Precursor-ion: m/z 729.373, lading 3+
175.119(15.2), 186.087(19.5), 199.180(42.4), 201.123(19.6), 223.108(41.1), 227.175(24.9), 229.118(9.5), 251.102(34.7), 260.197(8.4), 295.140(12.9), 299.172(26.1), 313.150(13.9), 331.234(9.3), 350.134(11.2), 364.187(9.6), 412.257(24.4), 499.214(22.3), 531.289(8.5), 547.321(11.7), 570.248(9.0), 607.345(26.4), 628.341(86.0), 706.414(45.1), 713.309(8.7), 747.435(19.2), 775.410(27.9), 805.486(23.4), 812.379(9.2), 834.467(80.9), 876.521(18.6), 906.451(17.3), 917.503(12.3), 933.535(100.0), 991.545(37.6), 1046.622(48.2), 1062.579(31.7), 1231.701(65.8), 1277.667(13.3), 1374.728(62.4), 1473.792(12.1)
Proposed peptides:
- SYIEGYVPSQADAVVFEALK	99%
Modified residues: none
Theoretical neutral mass: 2185.0943 Da
Share of listed intensity explained: 41%
Bond coverage: 13 of 19
Species: Nematostella vectensis
Observed mass: 2185.097 Da
Interpreted peaks: 260.20: y2+, 331.23: y3+, 607.35: y5+, 706.41: y6+, 805.49: y7+, 876.52: y8+, 991.55: y9+, 1062.58: y10+, 1277.67: y12+, 1374.73: y13+, 1473.79: y14+, 251.10: b2+, 364.19: b3+, 713.31: b6+, 812.38: b7+, 223.11: a2+, 295.14: internal-PSQ-H2O, 313.15: internal-PSQ, 350.13: internal-EGY, 499.21: internal-PSQAD, 570.25: internal-PSQADA

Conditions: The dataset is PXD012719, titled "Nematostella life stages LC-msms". Derived from Nematostella vectensis. The protease here was trypsin. Instrument | Q Exactive. Fragment peaks have been charge-reduced to 1+ wherever their charge could be determined.